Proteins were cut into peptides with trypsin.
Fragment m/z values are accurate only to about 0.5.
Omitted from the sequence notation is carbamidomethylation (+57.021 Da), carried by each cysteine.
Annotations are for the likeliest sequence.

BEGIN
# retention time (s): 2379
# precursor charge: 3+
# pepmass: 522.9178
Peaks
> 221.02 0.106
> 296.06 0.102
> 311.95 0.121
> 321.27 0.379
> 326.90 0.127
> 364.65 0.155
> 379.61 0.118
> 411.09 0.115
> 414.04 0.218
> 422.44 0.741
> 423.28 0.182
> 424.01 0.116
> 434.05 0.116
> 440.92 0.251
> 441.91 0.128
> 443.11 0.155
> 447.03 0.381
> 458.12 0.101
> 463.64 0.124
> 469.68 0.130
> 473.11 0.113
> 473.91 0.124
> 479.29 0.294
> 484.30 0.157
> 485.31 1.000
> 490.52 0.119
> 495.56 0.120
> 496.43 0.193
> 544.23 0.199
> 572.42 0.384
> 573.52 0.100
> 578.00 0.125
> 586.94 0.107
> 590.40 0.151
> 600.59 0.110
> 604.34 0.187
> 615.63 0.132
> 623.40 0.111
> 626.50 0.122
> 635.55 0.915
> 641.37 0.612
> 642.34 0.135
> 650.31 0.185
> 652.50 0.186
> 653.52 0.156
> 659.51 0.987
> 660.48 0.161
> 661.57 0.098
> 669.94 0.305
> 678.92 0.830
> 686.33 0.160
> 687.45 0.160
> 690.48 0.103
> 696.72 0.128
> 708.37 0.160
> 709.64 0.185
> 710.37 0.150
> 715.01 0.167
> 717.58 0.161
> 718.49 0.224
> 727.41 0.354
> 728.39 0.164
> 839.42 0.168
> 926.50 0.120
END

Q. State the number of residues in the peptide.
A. Length: 14 residues.

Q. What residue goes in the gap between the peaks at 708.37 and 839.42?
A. The spacing of 131.05 matches methionine (M), whose residue mass is 131.04.

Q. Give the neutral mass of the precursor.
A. Mass (neutral) 1565.732 Da, computed as (m/z − 1.00728) × 3.

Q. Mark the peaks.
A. y3 +MHR 443.11; y4 +T 544.23; y5 +P 641.37; y5^2+ 321.27; y8^2+ +SMS 473.91; y10^2+ +EP 586.94; y11^2+ +P 635.55; y12^2+ +S 678.92; y13^2+ +P 727.41; y13^3+ 485.31; b7 708.37; b8 +M 839.42; b9 +S 926.50; y6-H2O 710.37; y5 isotope 642.34

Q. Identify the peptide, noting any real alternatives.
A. LPSPEPSMSPTMHR
Assignment confidence: near certain